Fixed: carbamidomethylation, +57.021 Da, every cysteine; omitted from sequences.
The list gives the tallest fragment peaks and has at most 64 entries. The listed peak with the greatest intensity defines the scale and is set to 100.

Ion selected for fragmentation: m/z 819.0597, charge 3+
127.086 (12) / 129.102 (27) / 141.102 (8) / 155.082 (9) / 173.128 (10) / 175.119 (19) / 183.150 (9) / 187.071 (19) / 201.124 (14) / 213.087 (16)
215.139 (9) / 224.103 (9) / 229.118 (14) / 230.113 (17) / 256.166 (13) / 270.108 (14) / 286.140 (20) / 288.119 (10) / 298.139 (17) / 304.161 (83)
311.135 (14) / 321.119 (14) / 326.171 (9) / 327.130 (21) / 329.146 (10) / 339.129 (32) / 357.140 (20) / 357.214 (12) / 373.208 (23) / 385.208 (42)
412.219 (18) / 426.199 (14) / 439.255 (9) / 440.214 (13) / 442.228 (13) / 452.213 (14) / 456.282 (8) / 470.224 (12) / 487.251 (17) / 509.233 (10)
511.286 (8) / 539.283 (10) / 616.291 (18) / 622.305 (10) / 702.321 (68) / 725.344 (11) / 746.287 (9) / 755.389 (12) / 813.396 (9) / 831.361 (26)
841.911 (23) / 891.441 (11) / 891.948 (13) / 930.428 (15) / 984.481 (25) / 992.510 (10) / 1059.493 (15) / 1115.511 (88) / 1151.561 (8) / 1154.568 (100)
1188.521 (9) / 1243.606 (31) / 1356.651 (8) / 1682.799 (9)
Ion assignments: y1 +R = 175.119; y2 +E = 304.161; y5 +PWD = 702.321; y6 +E = 831.361; y7 +V = 930.428; y9 +GQ = 1115.511; y10 +K = 1243.606; y10++ = 622.305; y14++ = 813.396; y15 +G = 1682.799; y15++ = 841.911; y16++ +V = 891.441; b2 +EG = 187.071; b3 +T = 288.119; y22-H2O++ = 1154.568; b3-H2O = 270.108; b4-H2O = 357.140; b5-H2O = 470.224; internal-GP-CO = 127.086; internal-GP = 155.082; internal-SL-CO = 173.128; internal-SL = 201.124; internal-PD = 213.087; internal-EV = 229.118; internal-GEV = 286.140; internal-PDL = 326.171; internal-GGPD = 327.130; internal-DLK = 357.214; internal-PDLKG = 511.286; y16++ isotope = 891.948
Best candidate: EGTSLGEVGGPDLKGQVEPWDER
Certainty: almost certain, 99%
PTMs: none
Matched intensity: 59%
Backbone bonds with an ion: 12 of 22
Source protein: Nidogen-2 (NID2, Q14112)
Protein positions: 367-389
Stretches of unproven order: E1-G2, S4-E7, G10-L13, G15-Q16, P19-D21

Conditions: The origin of the sample is Homo sapiens. Recorded for this sample: clinical group: histologically normal; time: adult; material: gallbladder; extract: basic reversed-phase peptide fractionation; method: basic reversed-phase fractionation, LTQ Orbitrap Elite; fraction: 01. Proteins were proteolysed with trypsin. Peptide fragmentation: HCD.